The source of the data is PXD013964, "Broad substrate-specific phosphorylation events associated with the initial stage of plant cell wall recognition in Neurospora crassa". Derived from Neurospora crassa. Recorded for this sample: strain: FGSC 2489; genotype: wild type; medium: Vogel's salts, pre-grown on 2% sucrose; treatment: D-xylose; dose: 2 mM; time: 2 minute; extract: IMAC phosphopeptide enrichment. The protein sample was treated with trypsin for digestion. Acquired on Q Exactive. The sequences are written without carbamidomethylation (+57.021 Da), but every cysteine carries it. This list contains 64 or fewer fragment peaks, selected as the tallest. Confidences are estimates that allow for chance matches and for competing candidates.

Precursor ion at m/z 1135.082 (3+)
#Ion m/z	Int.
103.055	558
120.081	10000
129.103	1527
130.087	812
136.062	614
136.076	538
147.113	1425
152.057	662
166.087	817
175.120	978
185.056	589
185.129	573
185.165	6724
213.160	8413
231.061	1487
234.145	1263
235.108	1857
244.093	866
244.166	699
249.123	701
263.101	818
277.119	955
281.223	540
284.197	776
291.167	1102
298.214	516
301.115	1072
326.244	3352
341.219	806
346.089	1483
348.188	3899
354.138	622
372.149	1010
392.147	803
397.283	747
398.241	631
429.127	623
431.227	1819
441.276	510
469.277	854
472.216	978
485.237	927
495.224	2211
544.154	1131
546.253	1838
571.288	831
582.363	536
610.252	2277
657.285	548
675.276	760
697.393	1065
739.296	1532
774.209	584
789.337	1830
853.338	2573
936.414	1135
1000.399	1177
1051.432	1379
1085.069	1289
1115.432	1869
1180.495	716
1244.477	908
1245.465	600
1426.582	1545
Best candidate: VILAGGADVDDDS(+79.97)EDDDDDFEDFNEDM(+15.99)GGSK (0.99)
Mods: phosphorylation on S13 and oxidation on M27
Monoisotopic mass: 3402.2403 Da
Bond coverage: 16 of 30
Source protein: U3 small nucleolar RNA-associated protein 11 (NCU03133, Q7SDV7)
Taxon: Neurospora crassa
Peak identities: imm(F) = 120.081 | y1-H2O = 129.103 | y1-NH3 = 130.087 | y1 = 147.113 | y4-NH3(2+) = 166.087 | int. LA = 185.129 | a2 = 185.165 | b2 = 213.160 | int. DD = 231.061 | y2 = 234.145 | int. DF-CO = 235.108 | int. NE = 244.093 | int. FE-CO = 249.123 | int. DF = 263.101 | int. FE = 277.119 | y3 = 291.167 | int. ILA = 298.214 | int. GGAD = 301.115 | b3 = 326.244 | int. DDD = 346.089 | y4 = 348.188 | int. DFE = 392.147 | b4 = 397.283 | y5-CH4SO = 431.227 | y5 = 495.224 | y6-CH4SO = 546.253 | b7 = 582.363 | y6 = 610.252 | b8 = 697.393 | y7 = 739.296 | y8-CH4SO = 789.337 | y8 = 853.338 | y9-CH4SO = 936.414 | y9 = 1000.399 | y10-CH4SO = 1051.432 | y10 = 1115.432 | y11 = 1244.477